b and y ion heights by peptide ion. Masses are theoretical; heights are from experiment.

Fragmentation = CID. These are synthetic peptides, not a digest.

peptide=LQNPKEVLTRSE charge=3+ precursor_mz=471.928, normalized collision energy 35
235.092(20) y2
242.150(240) b2
246.624(20) y4^2
291.174(20) b5^2
303.166(110) y5^2
352.701(30) y6^2
356.193(130) b3
391.194(190) y3
405.229(160) b7^2
417.222(20) y7^2
453.246(70) b4
461.771(80) b8^2
481.269(60) y8^2
492.241(390) y4
512.295(20) b9^2
529.796(210) y9^2
581.341(30) b5
586.817(999) y10^2
590.346(70) b10^2
605.325(280) y5
633.862(30) b11^2
650.846(130) y11^2
704.394(60) y6
710.383(70) b6
809.452(100) b7
833.436(30) y7

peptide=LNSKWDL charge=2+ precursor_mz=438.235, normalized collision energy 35
132.102(100) y1
228.134(350) b2
247.129(50) y2
315.166(40) b3
324.671(10) y5^2
372.687(280) b6^2
381.693(290) y6^2
433.208(20) y3
561.303(80) y4
629.341(50) b5
648.335(999) y5
744.367(270) b6
762.378(290) y6

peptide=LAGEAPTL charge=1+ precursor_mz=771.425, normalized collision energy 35
233.150(40) y2
330.202(999) y3
371.193(30) b4
401.239(280) y4
442.230(470) b5
539.282(80) b6
587.304(110) y6
640.330(320) b7
658.341(70) y7

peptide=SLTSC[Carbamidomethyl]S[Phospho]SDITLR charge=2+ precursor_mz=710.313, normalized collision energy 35
288.203(80) y2
302.171(100) b3
352.701(70) y6^2
389.203(679) b4
436.200(20) y7^2
502.335(180) y4
549.234(180) b5
559.731(120) y9^2
610.255(999) y10^2
617.362(689) y5
666.797(140) y11^2
704.394(30) y6
803.264(20) b7
871.392(140) y7
918.291(100) b8
1031.375(220) b9
1118.455(190) y9
1132.423(40) b10
1219.502(90) y10
1245.507(30) b11

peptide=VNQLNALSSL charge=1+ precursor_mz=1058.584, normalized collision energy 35
342.177(20) b3
419.250(10) y4
455.261(50) b4
490.287(30) y5
569.304(100) b5
604.330(190) y6
640.341(310) b6
717.414(60) y7
753.425(679) b7
840.457(370) b8
845.473(100) y8
927.489(999) b9

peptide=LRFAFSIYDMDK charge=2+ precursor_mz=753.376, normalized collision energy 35
262.140(130) y2
270.192(40) b2
361.703(20) b6^2
392.681(20) y6^2
393.180(420) y3
417.261(20) b3
488.298(50) b4
508.207(190) y4
557.290(20) b9^2
618.784(30) y10^2
635.366(180) b5
671.271(320) y5
680.324(20) b11^2
696.834(30) y11^2
722.398(200) b6
784.355(70) y6
835.482(450) b7
871.387(160) y7
998.546(330) b8
1018.455(80) y8
1089.492(50) y9
1113.573(999) b9
1236.561(170) y10
1244.613(290) b10
1359.640(500) b11

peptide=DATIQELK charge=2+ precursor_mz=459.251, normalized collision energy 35
147.113(50) y1
187.071(260) b2
260.197(130) y2
288.119(250) b3
366.219(210) y6^2
389.239(120) y3
401.203(150) b4
517.298(579) y4
529.262(40) b5
630.382(519) y5
658.304(50) b6
731.430(999) y6
771.388(130) b7

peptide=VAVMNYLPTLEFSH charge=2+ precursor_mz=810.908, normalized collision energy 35
270.181(30) b3
390.177(30) y3
401.222(20) b4
515.265(30) b5
519.220(60) y4
632.304(30) y5
676.321(100) y11^2
678.328(120) b6
725.855(80) y12^2
733.352(30) y6
761.374(20) y13^2
791.412(160) b7
830.404(999) y7
943.488(470) y8
989.512(10) b9
1102.597(30) b10
1106.552(200) y9
1220.595(170) y10
1231.639(20) b11
1351.635(80) y11
1465.740(10) b13

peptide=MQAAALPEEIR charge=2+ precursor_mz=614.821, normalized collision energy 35
260.106(210) b2
288.203(30) y2
331.143(180) b3
402.181(100) b4
417.246(10) y3
473.218(150) b5
549.301(40) y10^2
586.302(410) b6
643.341(999) y5
756.425(430) y6
827.462(370) y7
898.499(250) y8
941.440(20) b9
969.536(609) y9
1054.524(20) b10

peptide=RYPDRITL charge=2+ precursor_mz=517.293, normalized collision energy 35
233.150(180) y2
309.184(10) y5^2
320.172(130) b2
344.680(410) b5^2
357.711(30) y6^2
401.222(120) b6^2
417.224(20) b3
439.243(60) y7^2
451.746(240) b7^2
502.335(999) y4
532.251(909) b4
617.362(30) y5
688.353(20) b5
714.414(440) y6
877.478(340) y7
902.484(10) b7